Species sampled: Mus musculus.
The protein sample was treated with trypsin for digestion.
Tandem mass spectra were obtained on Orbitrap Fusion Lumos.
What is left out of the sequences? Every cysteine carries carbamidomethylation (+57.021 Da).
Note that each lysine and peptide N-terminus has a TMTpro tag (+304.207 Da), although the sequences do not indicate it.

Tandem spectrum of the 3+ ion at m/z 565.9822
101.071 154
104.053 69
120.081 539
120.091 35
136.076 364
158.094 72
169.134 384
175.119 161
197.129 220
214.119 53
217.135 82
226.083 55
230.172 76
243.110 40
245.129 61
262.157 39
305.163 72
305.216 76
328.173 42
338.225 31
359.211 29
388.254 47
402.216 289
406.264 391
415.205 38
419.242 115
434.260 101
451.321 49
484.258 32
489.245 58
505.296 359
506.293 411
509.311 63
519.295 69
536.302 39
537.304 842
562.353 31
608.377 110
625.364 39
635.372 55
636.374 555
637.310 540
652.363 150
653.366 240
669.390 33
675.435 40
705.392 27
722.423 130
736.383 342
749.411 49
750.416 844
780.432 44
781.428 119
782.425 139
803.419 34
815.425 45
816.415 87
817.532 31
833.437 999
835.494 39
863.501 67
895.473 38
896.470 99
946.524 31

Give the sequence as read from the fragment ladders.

The precursor at m/z 565.9822 with charge 3+ has a neutral mass of 1694.925 Da.

y series, C-terminal end first, starting from the mass of water plus a proton (19.018):
y1 175.119: +156.101 = R
y3 419.242: +244.123 = a gap (could be F + P, or L/I + M, in either order)
y5 637.310: +218.068 = a gap (could be A + M(+15.99), or M + S, in either order)
y6 736.383: +99.073 = V
y7 833.437: +97.054 = P
y8 946.524: +113.087 = L/I
MH+ minus the last y ion: 749.41 = an unresolved gap

Reading the b ions from the N-terminus, with a proton (1.007) as the start:
b1 406.264: +405.257 = T with the terminal +304.21
b2 537.304: +131.040 = M
b3 636.374: +99.070 = V
b4 750.416: +114.042 = N
b5 863.501: +113.085 = L/I

Result: TMVNLPV<218.068><244.123>R, incomplete where a mass is shown. L = Leu or Ile.

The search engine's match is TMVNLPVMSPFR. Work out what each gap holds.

MS weighs 218.073, for the gap of 218.068.
PF weighs 244.121, for the gap of 244.123.
Total: 1694.917 Da calculated, 1694.925 Da from the precursor.

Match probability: 0.99
Peak labels: y1 175.119, y3 419.242, y5 637.310, y6 736.383, y7 833.437, y8 946.524, b1 406.264, b2 537.304, b3 636.374, b4 750.416, b5 863.501, y1-NH3 158.094, y2-NH3 305.163, y3-NH3 402.216, y4-NH3 489.245, y4-NH3++ 245.129, y7-H2O 815.425, y7-NH3 816.415, b2-H2O 519.295, a2 509.311, a3 608.377, a4 722.423, int(PV-CO) 169.134, int(PV) 197.129, int(VN) 214.119, int(PVM) 328.173, int(PVMS) 415.205, Imm-M 104.053, Imm-F 120.081, cleaved tag 305.216